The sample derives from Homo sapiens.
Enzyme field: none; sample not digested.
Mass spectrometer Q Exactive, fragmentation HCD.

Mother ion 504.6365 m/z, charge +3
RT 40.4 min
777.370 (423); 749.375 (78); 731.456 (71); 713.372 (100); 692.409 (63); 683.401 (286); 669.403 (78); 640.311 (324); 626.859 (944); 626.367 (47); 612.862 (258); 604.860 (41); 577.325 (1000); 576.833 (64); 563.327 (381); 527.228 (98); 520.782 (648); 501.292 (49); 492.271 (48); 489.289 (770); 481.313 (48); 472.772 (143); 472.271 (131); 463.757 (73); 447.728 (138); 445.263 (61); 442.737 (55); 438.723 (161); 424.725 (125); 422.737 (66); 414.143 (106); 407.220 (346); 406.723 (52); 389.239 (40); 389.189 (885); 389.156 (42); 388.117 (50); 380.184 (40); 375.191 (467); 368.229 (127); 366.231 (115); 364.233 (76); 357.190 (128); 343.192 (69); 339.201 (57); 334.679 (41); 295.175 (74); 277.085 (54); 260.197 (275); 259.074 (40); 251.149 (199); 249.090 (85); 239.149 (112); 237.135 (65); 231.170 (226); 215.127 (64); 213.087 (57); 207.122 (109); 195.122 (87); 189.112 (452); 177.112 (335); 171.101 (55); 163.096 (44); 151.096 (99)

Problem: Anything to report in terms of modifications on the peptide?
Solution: Modifications to report: none.

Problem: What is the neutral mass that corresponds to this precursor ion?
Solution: Applying (m/z − 1.00728) × 3 yields 1510.888 Da.

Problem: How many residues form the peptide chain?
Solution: Its length is 14 residues.

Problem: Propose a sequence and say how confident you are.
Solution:
#1 RVRNATDAVGIVLK	99%

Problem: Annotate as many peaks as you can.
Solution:
- 239.149: b2-17
- 260.197: y2
- 407.220: b7^2
- 442.737: b8^2
- 492.271: b9^2
- 520.782: b10^2
- 577.325: b11^2
- 626.859: b12^2
- 669.403: y13-18^2
- 683.401: b13^2

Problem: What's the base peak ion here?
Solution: m/z: 577.325 | Ion: b11^2 | Description: the first 11 residues (RVRNATDAVGI), charge 2+

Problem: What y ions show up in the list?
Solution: y2.

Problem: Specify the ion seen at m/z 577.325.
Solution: The ion at m/z 577.325 is b11^2, corresponding to the first 11 residues (RVRNATDAVGI), charge 2+.